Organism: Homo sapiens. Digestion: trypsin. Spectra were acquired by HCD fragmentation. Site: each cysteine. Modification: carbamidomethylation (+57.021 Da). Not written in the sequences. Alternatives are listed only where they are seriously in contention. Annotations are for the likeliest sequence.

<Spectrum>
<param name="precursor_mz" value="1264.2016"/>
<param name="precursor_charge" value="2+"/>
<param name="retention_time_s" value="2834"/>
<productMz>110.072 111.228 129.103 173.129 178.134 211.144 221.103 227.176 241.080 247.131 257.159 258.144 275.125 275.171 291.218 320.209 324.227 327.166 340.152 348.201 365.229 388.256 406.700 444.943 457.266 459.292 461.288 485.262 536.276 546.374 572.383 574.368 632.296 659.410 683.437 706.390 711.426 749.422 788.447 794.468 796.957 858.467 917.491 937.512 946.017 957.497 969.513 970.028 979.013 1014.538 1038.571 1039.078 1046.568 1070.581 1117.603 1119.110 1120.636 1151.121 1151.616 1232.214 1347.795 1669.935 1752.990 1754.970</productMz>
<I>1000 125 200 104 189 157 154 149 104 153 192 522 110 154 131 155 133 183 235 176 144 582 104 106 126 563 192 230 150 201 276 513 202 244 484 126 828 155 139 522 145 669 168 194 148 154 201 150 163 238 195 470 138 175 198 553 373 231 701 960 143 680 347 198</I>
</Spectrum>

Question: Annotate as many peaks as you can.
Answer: 275.171 -> y(2); 388.256 -> y(3); 459.292 -> y(4); 572.383 -> y(5); 659.410 -> y(6); 788.447 -> y(7); 917.491 -> y(8); 1117.603 -> y(10); 1669.935 -> y(15); 1151.121 -> y(20) 2+; 227.176 -> b(2); 324.227 -> b(3); 574.368 -> b(5); 711.426 -> b(6); 858.467 -> b(7); 749.422 -> b(13) 2+; 1070.581 -> b(19) 2+; 129.103 -> y(1)-H2O; 257.159 -> y(2)-H2O; 258.144 -> y(2)-NH3; 1119.110 -> y(20)-CH4SO 2+; 794.468 -> b(7)-CH4SO; 937.512 -> b(8)-H2O; 1038.571 -> b(9)-H2O; 796.957 -> b(14)-H2O 2+; 969.513 -> b(17)-H2O 2+; 546.374 -> a(5); 683.437 -> a(6); 211.144 -> internal LP; 247.131 -> internal HH-CO; 275.125 -> internal HH; 327.166 -> internal PTQ; 348.201 -> internal PLH; 461.288 -> internal LPLH; 485.262 -> internal PLHH; 632.296 -> internal PLHHM[Oxidation]; 110.072 -> H immonium

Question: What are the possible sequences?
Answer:
1. LLPLHHM[Oxidation]PTQLLSIEESLALQK | 99%

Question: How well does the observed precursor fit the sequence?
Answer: Calc. m/z 1264.2013, error +0.3 ppm.

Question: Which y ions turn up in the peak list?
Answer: y2, y3, y4, y5, y6, y7, y8, y10, y15 and y20.

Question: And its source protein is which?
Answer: DNA-directed RNA polymerase II subunit GRINL1A (POLR2M, P0CAP2), residues 293 to 314.